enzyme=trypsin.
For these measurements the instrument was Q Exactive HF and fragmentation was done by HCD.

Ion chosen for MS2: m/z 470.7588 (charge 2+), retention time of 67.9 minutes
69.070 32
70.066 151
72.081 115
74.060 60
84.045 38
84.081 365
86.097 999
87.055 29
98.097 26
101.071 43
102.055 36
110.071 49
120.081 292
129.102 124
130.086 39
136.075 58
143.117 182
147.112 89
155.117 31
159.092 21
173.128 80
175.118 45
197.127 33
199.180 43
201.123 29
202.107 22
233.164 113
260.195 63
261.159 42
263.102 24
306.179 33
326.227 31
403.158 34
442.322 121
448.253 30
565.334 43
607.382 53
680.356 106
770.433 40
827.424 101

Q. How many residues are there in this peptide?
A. It has 8 residues.

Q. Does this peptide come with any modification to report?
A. None.

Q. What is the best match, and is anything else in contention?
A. IFDFSALK (0.99)

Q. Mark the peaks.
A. 84.081 [K-NH3 immonium] | 86.097 [L/I immonium] | 120.081 [F immonium] | 129.102 [y1-H2O] | 130.086 [y1-NH3] | 147.112 [y1] | 201.123 [y4-NH3++] | 233.164 [a2] | 260.195 [y2] | 261.159 [b2] | 263.102 [FD internal] | 565.334 [y5] | 680.356 [y6] | 827.424 [y7]

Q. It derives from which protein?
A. Phosphoglucomutase-1 (PGM1, P36871), residues 202 to 209.

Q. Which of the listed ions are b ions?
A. b2.

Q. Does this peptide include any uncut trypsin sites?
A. Zero.

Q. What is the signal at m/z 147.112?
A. For m/z 147.112, the assignment is y1: the last residue (K), charge 1+.